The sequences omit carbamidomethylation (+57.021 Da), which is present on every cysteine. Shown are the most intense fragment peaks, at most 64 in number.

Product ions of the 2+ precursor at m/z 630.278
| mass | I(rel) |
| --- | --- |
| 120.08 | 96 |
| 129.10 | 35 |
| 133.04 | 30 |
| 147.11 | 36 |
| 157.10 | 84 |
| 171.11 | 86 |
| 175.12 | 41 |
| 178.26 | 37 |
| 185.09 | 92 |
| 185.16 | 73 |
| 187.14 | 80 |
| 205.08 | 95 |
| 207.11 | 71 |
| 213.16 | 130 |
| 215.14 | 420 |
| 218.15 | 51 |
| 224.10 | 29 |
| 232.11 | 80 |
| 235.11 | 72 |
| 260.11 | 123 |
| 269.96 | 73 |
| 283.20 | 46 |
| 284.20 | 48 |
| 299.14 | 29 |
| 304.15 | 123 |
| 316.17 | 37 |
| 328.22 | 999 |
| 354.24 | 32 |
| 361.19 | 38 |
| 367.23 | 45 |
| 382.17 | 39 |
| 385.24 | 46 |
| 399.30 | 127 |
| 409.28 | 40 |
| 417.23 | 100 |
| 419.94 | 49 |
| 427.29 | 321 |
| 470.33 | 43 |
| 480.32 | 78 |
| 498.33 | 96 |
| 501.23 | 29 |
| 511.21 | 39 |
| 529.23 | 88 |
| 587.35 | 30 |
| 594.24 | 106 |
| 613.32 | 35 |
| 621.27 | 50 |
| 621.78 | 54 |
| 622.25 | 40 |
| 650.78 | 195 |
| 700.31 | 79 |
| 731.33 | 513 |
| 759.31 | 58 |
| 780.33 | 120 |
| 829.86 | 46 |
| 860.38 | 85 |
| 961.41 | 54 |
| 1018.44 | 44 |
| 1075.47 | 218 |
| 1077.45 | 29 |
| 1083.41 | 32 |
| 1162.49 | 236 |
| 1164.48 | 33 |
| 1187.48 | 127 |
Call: PSGGTEPGSEGER
Match confidence: almost certain
Formula: C49H78N16O23; Share of listed intensity explained: 27%; Bonds covered: 8 of 12; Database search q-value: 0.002; From protein: Y-box-binding protein 2 (Ybx2, Q9Z2C8); Protein positions: 202-214; Organism: Mus musculus; Order taken from the database: P7-E10, G11-E12
Annotation:
mz,ion
175.12,y1
361.19,y3
731.33,y7
860.38,y8
961.41,y9
1018.44,y10
1075.47,y11
1162.49,y12
185.09,b2
299.14,b4
529.23,b6
224.10,b3-18
382.17,b5-18
511.21,b6-18
157.10,a2
501.23,a6
621.27,p-18(2+)
621.78,p-17(2+)

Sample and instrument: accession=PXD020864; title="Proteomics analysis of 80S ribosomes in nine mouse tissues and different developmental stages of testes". The sample under study is from Mus musculus. Sample conditions: material: testis; time: 4 weeks postnatal; extract: 80S ribosome (monosome) proteins. Peptides were produced with trypsin as the protease. Spectra from Orbitrap Fusion Lumos, fragmentation method HCD.